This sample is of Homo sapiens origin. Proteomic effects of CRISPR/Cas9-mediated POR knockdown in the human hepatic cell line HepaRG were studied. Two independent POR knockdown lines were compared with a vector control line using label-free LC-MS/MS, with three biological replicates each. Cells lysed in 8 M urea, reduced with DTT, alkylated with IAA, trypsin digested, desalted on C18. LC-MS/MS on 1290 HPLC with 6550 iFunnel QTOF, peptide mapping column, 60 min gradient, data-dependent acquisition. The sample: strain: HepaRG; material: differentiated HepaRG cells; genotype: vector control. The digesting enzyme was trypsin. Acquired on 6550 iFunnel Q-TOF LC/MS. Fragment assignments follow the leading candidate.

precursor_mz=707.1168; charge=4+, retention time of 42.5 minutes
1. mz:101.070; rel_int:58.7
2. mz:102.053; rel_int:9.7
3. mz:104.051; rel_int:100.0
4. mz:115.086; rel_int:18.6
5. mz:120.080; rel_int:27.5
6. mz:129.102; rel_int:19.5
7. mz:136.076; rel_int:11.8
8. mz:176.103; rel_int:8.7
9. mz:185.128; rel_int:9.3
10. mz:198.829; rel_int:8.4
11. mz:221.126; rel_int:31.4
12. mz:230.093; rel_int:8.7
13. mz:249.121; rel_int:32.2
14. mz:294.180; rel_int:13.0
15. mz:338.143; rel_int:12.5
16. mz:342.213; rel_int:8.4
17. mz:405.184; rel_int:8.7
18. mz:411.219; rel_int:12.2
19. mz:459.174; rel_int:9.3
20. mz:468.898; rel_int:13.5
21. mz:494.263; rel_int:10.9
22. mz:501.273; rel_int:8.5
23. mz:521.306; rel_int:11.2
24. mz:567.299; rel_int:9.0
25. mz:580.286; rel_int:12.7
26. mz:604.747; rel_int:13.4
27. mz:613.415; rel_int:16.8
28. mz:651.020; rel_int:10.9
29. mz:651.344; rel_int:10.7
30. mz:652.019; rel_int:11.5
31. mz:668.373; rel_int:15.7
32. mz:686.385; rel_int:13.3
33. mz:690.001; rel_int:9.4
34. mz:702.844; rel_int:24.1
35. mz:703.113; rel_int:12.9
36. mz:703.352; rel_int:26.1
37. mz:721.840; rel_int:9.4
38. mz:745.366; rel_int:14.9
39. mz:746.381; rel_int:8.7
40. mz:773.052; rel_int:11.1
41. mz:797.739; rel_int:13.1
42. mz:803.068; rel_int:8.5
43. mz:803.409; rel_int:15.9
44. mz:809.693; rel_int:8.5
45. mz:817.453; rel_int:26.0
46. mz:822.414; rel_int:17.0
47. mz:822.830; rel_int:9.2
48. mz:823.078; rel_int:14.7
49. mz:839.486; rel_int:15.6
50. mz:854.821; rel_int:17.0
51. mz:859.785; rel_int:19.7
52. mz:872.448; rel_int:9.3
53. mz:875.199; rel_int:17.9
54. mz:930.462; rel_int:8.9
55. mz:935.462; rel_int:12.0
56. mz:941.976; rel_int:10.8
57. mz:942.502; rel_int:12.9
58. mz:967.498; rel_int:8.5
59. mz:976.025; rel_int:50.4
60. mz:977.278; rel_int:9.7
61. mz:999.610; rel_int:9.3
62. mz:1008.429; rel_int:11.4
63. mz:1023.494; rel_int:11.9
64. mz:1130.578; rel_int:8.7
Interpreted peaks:
* 101.070 = imm Q
* 104.051 = imm M
* 120.080 = imm F
* 129.102 = y1-H2O
* 136.076 = imm Y
* 221.126 = a2
* 249.121 = b2
* 294.180 = y2
* 521.306 = y4
* 651.020 = y17(3+)
* 651.344 = y5-NH3
* 668.373 = y5
* 803.068 = y22(3+)
* 803.409 = y22(3+)+i
* 817.453 = y14(2+)
* 859.785 = y24(3+)
* 930.462 = b18(2+)
* 967.498 = y17-NH3(2+)
* 976.025 = y17(2+)
Assignment: TFIGPGGNMPGYLRPETAQGIFLNFK, 0.90
Modified residues: none
Monoisotopic mass: 2824.4371 Da
Mass error: +0.4 ppm
Bonds covered: 8 of 25
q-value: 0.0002
Organism: Homo sapiens
Order not shown by the fragments: T1-F2, I3-G4, P5-M9, P10-Y12, L13-A18, Q19-I21, L23-N24, F25-K26